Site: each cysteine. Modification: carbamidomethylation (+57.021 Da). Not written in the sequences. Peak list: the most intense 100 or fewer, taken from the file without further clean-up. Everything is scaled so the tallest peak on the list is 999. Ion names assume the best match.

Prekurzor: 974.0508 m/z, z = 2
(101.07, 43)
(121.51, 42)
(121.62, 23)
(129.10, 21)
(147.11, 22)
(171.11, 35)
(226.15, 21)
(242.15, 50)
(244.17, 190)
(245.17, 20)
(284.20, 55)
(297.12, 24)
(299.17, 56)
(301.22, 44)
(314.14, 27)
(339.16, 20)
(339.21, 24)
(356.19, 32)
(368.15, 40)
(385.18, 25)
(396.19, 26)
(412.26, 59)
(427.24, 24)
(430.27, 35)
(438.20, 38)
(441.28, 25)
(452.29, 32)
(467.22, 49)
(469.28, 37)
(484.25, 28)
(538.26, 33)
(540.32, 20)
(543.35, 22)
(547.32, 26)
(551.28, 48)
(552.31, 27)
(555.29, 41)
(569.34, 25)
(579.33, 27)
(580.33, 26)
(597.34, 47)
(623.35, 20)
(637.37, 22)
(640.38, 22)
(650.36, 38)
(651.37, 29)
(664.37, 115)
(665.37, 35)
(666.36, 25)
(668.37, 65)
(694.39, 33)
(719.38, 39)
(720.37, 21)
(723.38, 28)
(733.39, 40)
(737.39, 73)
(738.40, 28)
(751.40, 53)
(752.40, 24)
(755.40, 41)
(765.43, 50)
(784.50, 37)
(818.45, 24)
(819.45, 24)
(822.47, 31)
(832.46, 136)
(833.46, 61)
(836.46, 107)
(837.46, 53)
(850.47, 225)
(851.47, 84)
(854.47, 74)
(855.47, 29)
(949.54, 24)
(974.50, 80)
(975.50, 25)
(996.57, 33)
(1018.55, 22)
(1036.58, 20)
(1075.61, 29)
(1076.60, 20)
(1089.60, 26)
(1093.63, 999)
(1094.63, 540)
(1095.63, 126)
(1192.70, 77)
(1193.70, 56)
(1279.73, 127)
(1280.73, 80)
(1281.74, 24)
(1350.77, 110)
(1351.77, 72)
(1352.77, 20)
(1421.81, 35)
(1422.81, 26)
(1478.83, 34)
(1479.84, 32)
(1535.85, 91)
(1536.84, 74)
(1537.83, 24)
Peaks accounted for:
147.11 y(1) +K
244.17 y(2) +P
430.27 y(4) +SV
543.35 y(5) +L
784.50 y(7) +QL
996.57 y(9) +PD
1093.63 y(10) +P
547.32 y(10) 2+
1192.70 y(11) +V
1279.73 y(12) +S
1350.77 y(13) +A
1421.81 y(14) +A
1478.83 y(15) +G
1535.85 y(16) +G
832.46 y(17) 2+ +Q
171.11 b(2) +LG
284.20 b(3) +L
412.26 b(4) +Q
469.28 b(5) +G
597.34 b(7) +GA
668.37 b(8) +A
755.40 b(9) +S
854.47 b(10) +V
129.10 y(1)-H2O
226.15 y(2)-H2O
1075.61 y(10)-H2O
1076.60 y(10)-NH3
579.33 b(7)-H2O
650.36 b(8)-H2O
737.39 b(9)-H2O
836.46 b(10)-H2O
441.28 a(5)
569.34 a(7)
640.38 a(8)
242.15 LQ internal
299.17 GLQ internal
314.14 QGGA internal
356.19 GLQG internal
438.20 PPDQ internal
551.28 PPDQL internal
664.37 PPDQLL internal
101.07 immonium Q
245.17 y(2) iso1
651.37 b(8)-H2O iso1
665.37 PPDQLL internal iso1
738.40 b(9)-H2O iso1
837.46 b(10)-H2O iso1
855.47 b(10) iso1
1094.63 y(10) iso1
1095.63 y(10) iso2
1193.70 y(11) iso1
1280.73 y(12) iso1
1281.74 y(12) iso2
1351.77 y(13) iso1
1352.77 y(13) iso2
1422.81 y(14) iso1
1479.84 y(15) iso1
1536.84 y(16) iso1
Proposed sequence: LGLQGGAASVPPDQLLSVPK (prob. 99%)
Modifications: none | Formula: C87H147N23O27 | Intensity explained: 74% | Organism: Gallus gallus

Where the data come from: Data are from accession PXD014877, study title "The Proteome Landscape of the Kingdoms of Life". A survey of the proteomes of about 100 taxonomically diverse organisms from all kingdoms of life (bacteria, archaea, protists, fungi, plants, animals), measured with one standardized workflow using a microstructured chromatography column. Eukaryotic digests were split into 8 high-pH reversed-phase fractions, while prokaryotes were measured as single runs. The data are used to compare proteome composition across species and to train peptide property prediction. Conditions of this sample: organism: Gallus gallus; fraction: high-pH fraction 7. Digestion: trypsin. Instrument and fragmentation method: Q Exactive, HCD.